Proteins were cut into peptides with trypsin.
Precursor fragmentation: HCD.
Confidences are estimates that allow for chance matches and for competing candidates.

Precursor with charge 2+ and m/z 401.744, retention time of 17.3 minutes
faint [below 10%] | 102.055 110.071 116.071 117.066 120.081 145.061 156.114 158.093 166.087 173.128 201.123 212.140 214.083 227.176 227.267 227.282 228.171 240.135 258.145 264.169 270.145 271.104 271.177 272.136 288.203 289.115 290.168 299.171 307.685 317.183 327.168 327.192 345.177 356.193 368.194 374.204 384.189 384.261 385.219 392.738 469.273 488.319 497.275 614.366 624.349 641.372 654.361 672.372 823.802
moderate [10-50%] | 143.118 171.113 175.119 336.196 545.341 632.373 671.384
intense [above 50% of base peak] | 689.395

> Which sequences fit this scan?
LGSGSILR
Confidence in the match: very strong
Close rivals: none

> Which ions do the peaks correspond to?
117.066 int. GS-28 | 143.118 a2 | 145.061 int. GS | 158.093 y1-17 | 171.113 b2 | 173.128 int. SI-28 | 175.119 y1 | 201.123 int. SI | 227.176 int. IL | 240.135 b3-18 | 258.145 b3 | 264.169 y5-18(2+) | 271.177 y2-17 | 288.203 y2 | 289.115 int. GSGS | 307.685 y6-18(2+) | 336.196 y7-18(2+) | 345.177 int. SGSI | 384.189 b5-18 | 384.261 y3-17 | 392.738 parent-18(2+) | 488.319 y4 | 497.275 b6-18 | 545.341 y5 | 614.366 y6-18 | 632.373 y6 | 671.384 y7-18 | 672.372 y7-17 | 689.395 y7

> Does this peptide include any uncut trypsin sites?
None present.